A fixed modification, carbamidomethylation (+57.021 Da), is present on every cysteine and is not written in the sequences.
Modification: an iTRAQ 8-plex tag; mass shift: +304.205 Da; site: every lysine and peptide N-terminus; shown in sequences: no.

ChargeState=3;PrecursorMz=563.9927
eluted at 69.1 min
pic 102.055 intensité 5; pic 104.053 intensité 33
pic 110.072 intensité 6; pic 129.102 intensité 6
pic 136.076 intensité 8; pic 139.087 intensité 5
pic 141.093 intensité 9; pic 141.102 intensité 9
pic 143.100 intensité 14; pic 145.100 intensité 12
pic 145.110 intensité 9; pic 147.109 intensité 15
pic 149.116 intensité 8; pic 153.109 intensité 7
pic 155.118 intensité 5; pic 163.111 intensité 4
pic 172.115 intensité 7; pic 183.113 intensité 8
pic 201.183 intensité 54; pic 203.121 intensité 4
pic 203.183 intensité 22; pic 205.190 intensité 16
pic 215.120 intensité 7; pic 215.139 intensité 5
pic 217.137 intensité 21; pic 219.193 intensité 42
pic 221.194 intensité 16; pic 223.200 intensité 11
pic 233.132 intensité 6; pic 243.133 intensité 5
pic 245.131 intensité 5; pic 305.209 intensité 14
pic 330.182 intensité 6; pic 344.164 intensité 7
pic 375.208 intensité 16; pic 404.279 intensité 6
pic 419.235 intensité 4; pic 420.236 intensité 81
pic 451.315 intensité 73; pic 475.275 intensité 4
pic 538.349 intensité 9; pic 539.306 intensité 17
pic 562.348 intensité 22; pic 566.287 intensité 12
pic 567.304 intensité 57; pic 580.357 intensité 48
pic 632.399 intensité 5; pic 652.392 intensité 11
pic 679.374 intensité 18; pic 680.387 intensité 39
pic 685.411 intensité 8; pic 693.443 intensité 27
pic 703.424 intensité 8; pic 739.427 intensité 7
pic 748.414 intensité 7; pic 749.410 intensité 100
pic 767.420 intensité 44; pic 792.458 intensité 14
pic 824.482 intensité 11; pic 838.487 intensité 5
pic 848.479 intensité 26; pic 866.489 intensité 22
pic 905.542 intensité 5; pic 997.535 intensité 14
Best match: DFLSVMLEK
Probability: 0.99
Alternative assignments: -
Modifications: only the fixed ones; Share of listed intensity explained: 61%; Cleavages seen: 8 of 8; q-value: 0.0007; Source protein: Glutathione S-transferase kappa 1 (GSTK1, Q9Y2Q3)
Peak annotations: y1 at 451.315 | y2 at 580.357 | y3 at 693.443 | y4 at 824.482 | b1 at 420.236 | b2 at 567.304 | b3 at 680.387 | b4 at 767.420 | b5 at 866.489 | b6 at 997.535 | y2-H2O at 562.348 | y5-H2O at 905.542 | b4-H2O at 749.410 | b5-H2O at 848.479 | a2 at 539.306 | a3 at 652.392 | a4 at 739.427 | internal-LE-CO at 215.139 | internal-ML-CO at 217.137 | internal-LE at 243.133 | internal-ML at 245.131 | immonium E at 102.055 | immonium M at 104.053 | whole tag at 305.209

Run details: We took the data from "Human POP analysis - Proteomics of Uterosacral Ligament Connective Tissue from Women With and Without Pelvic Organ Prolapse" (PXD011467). The analysed material came from Homo sapiens. Conditions of this sample: material: uterosacral ligament connective tissue. Cleavage enzyme: trypsin. These spectra were measured on Q Exactive.